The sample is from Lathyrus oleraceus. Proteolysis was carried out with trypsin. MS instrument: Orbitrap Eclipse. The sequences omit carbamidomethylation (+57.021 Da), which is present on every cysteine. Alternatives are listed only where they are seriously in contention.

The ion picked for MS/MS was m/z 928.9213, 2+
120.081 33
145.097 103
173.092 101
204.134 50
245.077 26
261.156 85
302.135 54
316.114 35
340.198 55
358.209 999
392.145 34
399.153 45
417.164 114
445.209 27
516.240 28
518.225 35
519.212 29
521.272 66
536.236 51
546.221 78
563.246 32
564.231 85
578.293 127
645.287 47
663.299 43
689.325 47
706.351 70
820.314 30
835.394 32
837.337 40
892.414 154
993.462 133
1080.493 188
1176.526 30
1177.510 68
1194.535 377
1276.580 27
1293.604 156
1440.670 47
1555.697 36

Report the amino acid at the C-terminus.
Residue: lysine (K).

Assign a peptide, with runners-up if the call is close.
TAEN(+0.98)FVNSTGEQGYPGGK
P(correct): 0.99

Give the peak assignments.
* 120.081 = imm(F)
* 145.097 = a(2)
* 173.092 = b(2)
* 204.134 = y(2)
* 245.077 = int EN(+0.98)
* 261.156 = y(3)
* 302.135 = b(3)
* 316.114 = int AEN(+0.98)
* 340.198 = y(4)-H2O
* 358.209 = y(4)
* 392.145 = int EN(+0.98)F
* 399.153 = b(4)-H2O
* 417.164 = b(4)
* 521.272 = y(5)
* 536.236 = a(5)
* 546.221 = b(5)-H2O
* 564.231 = b(5)
* 578.293 = y(6)
* 645.287 = b(6)-H2O
* 663.299 = b(6)
* 689.325 = y(7)-NH3
* 706.351 = y(7)
* 835.394 = y(8)
* 892.414 = y(9)
* 993.462 = y(10)
* 1080.493 = y(11)
* 1176.526 = y(12)-H2O
* 1177.510 = y(12)-NH3
* 1194.535 = y(12)
* 1276.580 = y(13)-NH3
* 1293.604 = y(13)
* 1440.670 = y(14)
* 1555.697 = y(15)

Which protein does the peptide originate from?
Chlorophyll a-b binding protein, chloroplastic (KIW84_015744, A0A9D5BRN9, Pisum sativum), residues 183 to 200; the same sequence is also encoded elsewhere (other genes: 1).